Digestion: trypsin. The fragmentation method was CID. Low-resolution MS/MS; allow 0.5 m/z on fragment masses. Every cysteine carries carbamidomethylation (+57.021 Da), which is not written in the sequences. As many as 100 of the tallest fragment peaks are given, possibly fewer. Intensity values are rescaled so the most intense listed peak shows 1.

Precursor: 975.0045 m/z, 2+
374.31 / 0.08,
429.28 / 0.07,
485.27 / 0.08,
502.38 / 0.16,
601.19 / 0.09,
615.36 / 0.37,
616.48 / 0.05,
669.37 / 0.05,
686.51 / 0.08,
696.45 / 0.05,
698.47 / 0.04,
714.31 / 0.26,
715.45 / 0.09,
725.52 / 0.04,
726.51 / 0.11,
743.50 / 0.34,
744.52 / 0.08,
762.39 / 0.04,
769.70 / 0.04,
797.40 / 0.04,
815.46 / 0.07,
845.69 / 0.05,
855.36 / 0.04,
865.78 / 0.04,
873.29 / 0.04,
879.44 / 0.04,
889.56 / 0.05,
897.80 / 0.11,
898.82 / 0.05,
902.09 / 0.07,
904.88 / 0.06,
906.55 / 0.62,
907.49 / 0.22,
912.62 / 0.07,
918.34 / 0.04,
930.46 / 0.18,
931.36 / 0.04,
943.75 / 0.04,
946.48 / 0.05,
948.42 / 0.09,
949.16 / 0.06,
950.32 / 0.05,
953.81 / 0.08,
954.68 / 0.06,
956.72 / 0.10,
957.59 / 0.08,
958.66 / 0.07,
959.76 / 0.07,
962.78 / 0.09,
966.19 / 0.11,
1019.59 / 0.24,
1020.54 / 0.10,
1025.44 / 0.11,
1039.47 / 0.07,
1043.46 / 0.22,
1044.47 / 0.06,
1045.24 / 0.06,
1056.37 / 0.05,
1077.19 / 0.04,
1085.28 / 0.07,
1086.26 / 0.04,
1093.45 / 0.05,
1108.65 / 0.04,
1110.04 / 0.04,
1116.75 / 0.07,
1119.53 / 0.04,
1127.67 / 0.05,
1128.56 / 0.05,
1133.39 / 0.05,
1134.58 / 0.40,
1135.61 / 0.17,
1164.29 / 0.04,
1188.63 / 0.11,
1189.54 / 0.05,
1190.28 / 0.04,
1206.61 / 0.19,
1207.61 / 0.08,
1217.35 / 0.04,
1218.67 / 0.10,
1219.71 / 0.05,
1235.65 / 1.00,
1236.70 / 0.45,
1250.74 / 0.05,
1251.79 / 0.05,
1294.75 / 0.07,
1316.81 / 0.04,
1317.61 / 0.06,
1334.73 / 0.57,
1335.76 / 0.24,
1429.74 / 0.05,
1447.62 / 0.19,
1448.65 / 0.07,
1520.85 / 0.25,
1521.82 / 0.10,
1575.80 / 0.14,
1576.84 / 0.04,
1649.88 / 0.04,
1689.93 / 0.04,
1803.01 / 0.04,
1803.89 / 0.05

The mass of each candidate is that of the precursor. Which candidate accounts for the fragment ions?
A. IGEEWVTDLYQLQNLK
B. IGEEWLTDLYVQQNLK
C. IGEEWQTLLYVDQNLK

A, IGEEWVTDLYQLQNLK.

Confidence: confident
Explained peaks: {"y3": 374.31, "y4": 502.38, "y6": 743.50, "y7": 906.55, "y8": 1019.59, "y9": 1134.58, "y10": 1235.65, "y11": 1334.73, "y12": 1520.85, "y13": 1649.88, "b4": 429.28, "b6": 714.31, "b7": 815.46, "b8": 930.46, "b9": 1043.46, "b10": 1206.61, "b12": 1447.62, "b13": 1575.80, "b14": 1689.93, "b15": 1803.01, "y4-NH3": 485.27, "y6-H2O": 725.52, "y6-NH3": 726.51, "y7-NH3": 889.56, "y10-NH3": 1218.67, "b6-H2O": 696.45, "b7-H2O": 797.40, "b9-H2O": 1025.44, "b10-H2O": 1188.63, "b11-NH3": 1317.61, "b12-H2O": 1429.74, "a6": 686.51, "y5 or b5": 615.36, "p-H2O^2": 966.19, "b6 iso1": 715.45, "y6 iso1": 744.52, "y7 iso1": 907.49, "b8 iso1": 931.36, "y8 iso1": 1020.54, "b9 iso1": 1044.47, "y9 iso1": 1135.61, "b10-H2O iso1": 1189.54, "b10 iso1": 1207.61, "y10-NH3 iso1": 1219.71, "y10 iso1": 1236.70, "y11 iso1": 1335.76, "b12 iso1": 1448.65, "y12 iso1": 1521.82, "b13 iso1": 1576.84, "b15 iso1": 1803.89}